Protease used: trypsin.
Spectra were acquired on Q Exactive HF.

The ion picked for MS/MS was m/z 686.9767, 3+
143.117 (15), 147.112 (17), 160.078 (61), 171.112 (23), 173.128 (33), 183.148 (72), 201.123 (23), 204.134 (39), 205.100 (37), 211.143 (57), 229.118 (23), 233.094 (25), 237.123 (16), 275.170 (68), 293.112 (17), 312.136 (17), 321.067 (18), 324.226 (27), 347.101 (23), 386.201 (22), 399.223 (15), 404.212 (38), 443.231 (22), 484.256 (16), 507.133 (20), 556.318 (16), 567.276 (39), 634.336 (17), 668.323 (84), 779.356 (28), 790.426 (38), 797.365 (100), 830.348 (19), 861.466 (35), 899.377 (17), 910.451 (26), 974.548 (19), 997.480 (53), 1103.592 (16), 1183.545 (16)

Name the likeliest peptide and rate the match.
MTPILC(+57.02)C(+57.02)GESLETYEAGK
Match confidence: 0.99
Runners-up: none close

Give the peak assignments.
147.112 y1; 173.128 int SL-CO; 183.148 int PI-CO; 201.123 int SL; 204.134 y2; 205.100 a2; 211.143 int PI; 233.094 b2; 275.170 y3; 293.112 int YE; 312.136 b3-H2O; 321.067 int C(+57.02)C(+57.02); 324.226 int PIL; 347.101 int C(+57.02)GE; 386.201 y4-H2O; 404.212 y4; 443.231 b4; 484.256 int PILC(+57.02); 507.133 int C(+57.02)C(+57.02)GE; 556.318 b5; 567.276 y5; 668.323 y6; 779.356 y7-H2O; 797.365 y7; 910.451 y8; 997.480 y9; 1183.545 y11
Looks chimeric with: AVVELAGVADITSK [z=2] - 171.112 b2; 399.223 b4; 634.336 y6; 790.426 y8; 861.466 y9; 974.548 y10; 1103.592 y11